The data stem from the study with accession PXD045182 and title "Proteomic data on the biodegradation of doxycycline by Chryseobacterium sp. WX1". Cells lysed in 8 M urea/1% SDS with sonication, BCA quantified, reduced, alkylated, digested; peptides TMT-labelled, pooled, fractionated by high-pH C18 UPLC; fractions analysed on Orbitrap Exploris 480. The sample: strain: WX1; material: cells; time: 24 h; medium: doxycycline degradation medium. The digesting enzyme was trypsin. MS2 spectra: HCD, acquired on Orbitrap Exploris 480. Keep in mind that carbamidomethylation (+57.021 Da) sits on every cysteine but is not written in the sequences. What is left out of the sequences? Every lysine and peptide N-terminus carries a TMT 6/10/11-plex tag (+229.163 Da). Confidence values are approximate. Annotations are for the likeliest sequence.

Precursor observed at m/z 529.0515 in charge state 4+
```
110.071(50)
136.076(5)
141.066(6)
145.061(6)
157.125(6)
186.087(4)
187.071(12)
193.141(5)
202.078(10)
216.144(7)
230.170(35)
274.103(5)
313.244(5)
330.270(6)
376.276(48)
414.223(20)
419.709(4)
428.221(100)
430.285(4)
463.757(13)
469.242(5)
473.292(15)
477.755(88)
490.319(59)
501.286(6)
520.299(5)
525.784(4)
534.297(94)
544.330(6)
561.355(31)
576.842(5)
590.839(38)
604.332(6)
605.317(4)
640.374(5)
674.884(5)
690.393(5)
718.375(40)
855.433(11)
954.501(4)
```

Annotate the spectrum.
Imm-H at 110.07; internal SG at 145.06; internal AN at 186.09; internal GE at 187.07; intact tag at 230.17; internal SGE at 274.10; y1 at 376.28; b6-17^2+ at 419.71; b6^2+ at 428.22; b7-17^2+ at 469.24; y2-17 at 473.29; b7^2+ at 477.76; y2 at 490.32; b8-17^2+ at 525.78; b8^2+ at 534.30; y3-17 at 544.33; y3 at 561.36; b9^2+ at 590.84; b4 at 604.33; b10^2+ at 640.37; b11-18^2+ at 674.88; y4 at 690.39; b5 at 718.38; b6 at 855.43; b7 at 954.50

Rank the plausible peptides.
SMGVNHVLLVSGEANK [0.99]